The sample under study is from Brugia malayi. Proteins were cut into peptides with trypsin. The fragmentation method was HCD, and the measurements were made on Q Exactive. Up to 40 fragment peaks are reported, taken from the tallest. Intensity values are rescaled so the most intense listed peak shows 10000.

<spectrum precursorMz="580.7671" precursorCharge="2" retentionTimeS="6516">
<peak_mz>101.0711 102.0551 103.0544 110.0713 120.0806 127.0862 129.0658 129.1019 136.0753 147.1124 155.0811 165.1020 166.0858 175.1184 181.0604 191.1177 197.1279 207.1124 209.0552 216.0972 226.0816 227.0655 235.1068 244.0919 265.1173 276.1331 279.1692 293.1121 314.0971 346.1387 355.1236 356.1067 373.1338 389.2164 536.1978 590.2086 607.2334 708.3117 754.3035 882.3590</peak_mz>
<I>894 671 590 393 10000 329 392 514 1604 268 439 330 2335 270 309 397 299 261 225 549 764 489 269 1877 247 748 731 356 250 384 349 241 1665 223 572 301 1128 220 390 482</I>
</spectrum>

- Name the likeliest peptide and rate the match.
  NEEYAFQIF 99%

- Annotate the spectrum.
  - immonium Q, 101.0711
- immonium E, 102.0551
- immonium F, 120.0806
- immonium Y, 136.0753
- y1, 166.0858
- internal YA-28, 207.1124
- a2, 216.0972
- b2-18, 226.0816
- b2-17, 227.0655
- internal YA, 235.1068
- b2, 244.0919
- internal EY-28, 265.1173
- internal FQ, 276.1331
- y2, 279.1692
- internal EY, 293.1121
- b3-18, 355.1236
- b3-17, 356.1067
- b3, 373.1338
- y3-18, 389.2164
- b4, 536.1978
- b5-17, 590.2086
- b5, 607.2334
- b6, 754.3035
- b7, 882.3590

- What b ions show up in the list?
  b2, b3, b4, b5, b6 and b7.

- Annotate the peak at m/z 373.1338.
  mz=373.1338; ion=b3; description=the first 3 residues (NEE), charge 1+